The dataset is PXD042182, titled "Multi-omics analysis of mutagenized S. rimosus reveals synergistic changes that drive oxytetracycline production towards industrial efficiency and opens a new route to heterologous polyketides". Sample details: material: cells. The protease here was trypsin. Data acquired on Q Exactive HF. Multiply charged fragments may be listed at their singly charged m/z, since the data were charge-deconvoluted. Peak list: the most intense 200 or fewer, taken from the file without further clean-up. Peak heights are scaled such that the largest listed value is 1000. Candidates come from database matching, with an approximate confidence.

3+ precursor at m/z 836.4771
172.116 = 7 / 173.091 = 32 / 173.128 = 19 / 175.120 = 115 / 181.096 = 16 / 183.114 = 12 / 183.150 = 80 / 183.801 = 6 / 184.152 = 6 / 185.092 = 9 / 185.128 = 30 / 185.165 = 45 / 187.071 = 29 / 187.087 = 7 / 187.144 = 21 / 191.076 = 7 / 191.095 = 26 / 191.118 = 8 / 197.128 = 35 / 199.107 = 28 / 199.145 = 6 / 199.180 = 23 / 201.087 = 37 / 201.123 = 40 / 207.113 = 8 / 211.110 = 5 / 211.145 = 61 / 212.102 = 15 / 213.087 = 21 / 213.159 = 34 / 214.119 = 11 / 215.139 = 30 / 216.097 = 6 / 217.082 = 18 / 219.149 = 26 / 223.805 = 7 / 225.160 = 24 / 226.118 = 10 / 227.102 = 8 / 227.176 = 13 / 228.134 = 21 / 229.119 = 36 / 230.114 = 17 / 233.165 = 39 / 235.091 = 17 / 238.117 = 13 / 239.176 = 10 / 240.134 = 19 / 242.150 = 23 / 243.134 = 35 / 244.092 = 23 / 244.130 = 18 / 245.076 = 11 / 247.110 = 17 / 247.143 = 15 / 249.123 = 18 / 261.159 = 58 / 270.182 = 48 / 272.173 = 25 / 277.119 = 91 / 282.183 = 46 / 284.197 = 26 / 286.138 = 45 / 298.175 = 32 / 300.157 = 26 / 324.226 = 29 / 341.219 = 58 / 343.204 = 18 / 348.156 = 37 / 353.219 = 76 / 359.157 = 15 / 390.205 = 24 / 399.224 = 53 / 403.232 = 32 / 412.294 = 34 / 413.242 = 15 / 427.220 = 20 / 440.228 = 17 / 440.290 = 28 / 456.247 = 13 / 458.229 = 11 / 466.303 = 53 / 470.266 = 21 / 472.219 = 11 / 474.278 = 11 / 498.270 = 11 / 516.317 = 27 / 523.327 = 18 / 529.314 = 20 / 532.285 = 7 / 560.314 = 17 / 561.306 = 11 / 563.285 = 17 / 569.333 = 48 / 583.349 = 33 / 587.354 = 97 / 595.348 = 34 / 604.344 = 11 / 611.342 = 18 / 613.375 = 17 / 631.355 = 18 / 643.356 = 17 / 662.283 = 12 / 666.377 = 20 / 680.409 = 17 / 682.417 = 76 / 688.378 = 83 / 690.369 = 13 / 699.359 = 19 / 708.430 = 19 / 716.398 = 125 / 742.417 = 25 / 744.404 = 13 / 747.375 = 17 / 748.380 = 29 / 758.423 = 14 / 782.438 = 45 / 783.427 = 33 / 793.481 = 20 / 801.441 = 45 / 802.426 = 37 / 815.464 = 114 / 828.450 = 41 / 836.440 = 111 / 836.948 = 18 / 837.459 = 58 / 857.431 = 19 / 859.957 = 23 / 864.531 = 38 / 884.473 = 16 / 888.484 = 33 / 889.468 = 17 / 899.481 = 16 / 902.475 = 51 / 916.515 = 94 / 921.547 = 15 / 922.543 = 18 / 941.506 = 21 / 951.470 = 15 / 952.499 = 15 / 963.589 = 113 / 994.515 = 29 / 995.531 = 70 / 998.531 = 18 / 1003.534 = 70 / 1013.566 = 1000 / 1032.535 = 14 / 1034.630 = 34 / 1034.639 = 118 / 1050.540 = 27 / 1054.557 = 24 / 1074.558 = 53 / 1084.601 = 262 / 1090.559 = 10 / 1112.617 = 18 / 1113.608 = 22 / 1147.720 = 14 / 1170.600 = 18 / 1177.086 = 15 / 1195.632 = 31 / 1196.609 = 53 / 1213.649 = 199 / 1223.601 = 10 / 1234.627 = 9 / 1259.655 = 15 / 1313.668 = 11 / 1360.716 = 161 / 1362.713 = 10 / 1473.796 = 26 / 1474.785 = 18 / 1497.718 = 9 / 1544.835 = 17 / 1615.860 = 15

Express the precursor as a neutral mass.
In daltons, 2506.409, from (m/z − 1.00728) × 3.

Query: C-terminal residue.
R, that is, arginine.

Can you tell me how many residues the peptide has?
24 amino acid residues.

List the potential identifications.
AVLGVELPIAALFEAPTVEALVER
Reliability: almost certain, 99%

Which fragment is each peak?
- 175.120: y(1)
- 403.232: y(3)
- 516.317: y(4)
- 587.354: y(5)
- 716.398: y(6)
- 815.464: y(7)
- 916.515: y(8)
- 1013.566: y(9)
- 1084.601: y(10)
- 1213.649: y(11)
- 1360.716: y(12)
- 1473.796: y(13)
- 1544.835: y(14)
- 1112.617: y(21)(2+)
- 284.197: b(3)
- 341.219: b(4)
- 440.290: b(5)
- 569.333: b(6)
- 682.417: b(7)
- 963.589: b(10)
- 1034.630: b(11)
- 1147.720: b(12)
- 899.481: y(8)-NH3
- 1195.632: y(11)-H2O
- 412.294: a(5)
- 173.091: EA-CO internal
- 173.128: TV-CO internal
- 181.096: PT-H2O internal
- 183.114: TV-H2O internal
- 183.150: LP-CO internal
- 185.128: IA internal
- 185.165: VL-CO internal
- 199.107: PT internal
- 201.087: EA internal
- 201.123: TV internal
- 211.110: VE-H2O internal
- 211.145: LP internal
- 213.159: VL internal
- 215.139: EL-CO internal
- 229.119: VE internal
- 233.165: LF-CO internal
- 243.134: EL internal
- 249.123: FE-CO internal
- 261.159: LF internal
- 270.182: VLG internal
- 277.119: FE internal
- 282.183: PIA internal
- 298.175: PTV internal
- 300.157: VEA internal
- 348.156: FEA internal
- 353.219: PIAA internal
- 390.205: LFE internal
- 399.224: LGVE internal
- 413.242: VEAL internal
- 427.220: PTVE internal
- 466.303: PIAAL internal
- 611.342: PTVEAL internal
- 613.375: PIAALF internal
- 184.152: LP-CO internal iso1

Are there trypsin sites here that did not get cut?
Missed cleavages: none.

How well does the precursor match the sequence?
Theoretical m/z 836.4755; mass error +1.9 ppm.

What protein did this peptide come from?
Tyrocidine synthase 3 (tycC3, A0ABY3YY77), residues 2007 to 2030.